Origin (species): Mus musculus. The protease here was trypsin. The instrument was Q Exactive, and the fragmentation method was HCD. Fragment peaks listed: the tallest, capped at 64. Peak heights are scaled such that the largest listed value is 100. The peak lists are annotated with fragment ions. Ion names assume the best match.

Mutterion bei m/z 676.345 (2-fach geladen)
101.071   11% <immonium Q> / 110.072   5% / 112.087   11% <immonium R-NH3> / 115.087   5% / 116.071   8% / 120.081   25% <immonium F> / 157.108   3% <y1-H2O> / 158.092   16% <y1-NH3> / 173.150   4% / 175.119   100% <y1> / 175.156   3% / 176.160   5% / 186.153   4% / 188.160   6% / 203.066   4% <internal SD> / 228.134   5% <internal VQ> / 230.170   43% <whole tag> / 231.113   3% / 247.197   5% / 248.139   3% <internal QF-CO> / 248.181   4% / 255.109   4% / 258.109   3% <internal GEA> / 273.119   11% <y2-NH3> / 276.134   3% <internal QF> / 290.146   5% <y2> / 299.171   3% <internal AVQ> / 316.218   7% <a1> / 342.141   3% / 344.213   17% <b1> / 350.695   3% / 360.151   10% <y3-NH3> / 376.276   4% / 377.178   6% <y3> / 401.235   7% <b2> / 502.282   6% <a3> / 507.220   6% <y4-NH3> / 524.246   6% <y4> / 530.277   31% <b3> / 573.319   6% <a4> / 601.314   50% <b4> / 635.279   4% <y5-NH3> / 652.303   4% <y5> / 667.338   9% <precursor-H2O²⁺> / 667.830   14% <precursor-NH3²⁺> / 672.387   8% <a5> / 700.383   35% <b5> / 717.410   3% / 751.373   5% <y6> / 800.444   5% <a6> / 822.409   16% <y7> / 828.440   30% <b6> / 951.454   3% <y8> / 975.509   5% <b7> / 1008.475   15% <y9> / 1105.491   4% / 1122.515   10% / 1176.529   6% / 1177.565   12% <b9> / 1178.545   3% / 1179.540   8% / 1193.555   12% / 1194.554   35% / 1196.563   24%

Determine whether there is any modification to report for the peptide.
The answer is yes: a TMT 6/10/11-plex tag on the N-terminus.

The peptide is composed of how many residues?
A total of 10 residues.

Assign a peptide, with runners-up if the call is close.
(+229.16)-NGEAVQFSDR
Confidence: 99%
Other possibilities: none close

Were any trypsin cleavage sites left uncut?
No site was missed.

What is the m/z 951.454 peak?
m/z 951.454 = y8; the last 8 residues (EAVQFSDR), charge 1+.

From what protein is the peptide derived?
ADAMTS-like protein 1 (Adamtsl1, Q8BLI0), residues 1192 to 1201.